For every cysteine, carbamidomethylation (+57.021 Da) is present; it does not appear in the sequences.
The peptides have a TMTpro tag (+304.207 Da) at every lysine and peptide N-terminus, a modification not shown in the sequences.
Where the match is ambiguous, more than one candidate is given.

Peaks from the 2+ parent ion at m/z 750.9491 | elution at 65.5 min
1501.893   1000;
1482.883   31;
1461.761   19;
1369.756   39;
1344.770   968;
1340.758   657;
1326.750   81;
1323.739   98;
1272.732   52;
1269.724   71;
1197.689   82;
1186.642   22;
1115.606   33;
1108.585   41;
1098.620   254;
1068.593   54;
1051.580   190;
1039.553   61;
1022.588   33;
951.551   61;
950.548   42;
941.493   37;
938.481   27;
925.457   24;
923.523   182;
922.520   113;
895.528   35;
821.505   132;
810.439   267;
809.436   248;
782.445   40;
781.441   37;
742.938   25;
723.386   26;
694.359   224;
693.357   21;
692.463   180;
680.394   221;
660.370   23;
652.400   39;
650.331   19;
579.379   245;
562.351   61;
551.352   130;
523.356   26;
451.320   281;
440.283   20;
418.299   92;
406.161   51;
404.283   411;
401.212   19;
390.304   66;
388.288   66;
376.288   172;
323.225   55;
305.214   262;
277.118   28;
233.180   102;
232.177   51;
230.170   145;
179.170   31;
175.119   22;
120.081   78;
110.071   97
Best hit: VFEEIQK (99%)
Mods: only the fixed ones
Explained intensity: 33%
Bonds covered: 6 of 6
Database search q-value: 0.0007
Assigned peaks: 120.081 (immonium F) | 305.214 (whole tag) | 376.288 (a(1)) | 404.283 (b(1)) | 406.161 (FEE internal) | 451.320 (y(1)) | 523.356 (a(2)) | 551.352 (b(2)) | 562.351 (y(2)-NH3) | 579.379 (y(2)) | 652.400 (a(3)) | 680.394 (b(3)) | 692.463 (y(3)) | 781.441 (a(4)) | 809.436 (b(4)) | 821.505 (y(4)) | 922.520 (b(5)) | 950.548 (y(5))

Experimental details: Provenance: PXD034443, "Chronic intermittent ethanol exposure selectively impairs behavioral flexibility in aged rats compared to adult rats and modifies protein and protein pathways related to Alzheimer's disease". Biological source: Rattus norvegicus. The sample: material: hippocampus; time: aged (70 weeks old at start); tmt mix: ethanol gavage and water gavage rats; fraction: 4. Enzyme: trypsin. Data were collected on Q Exactive HF.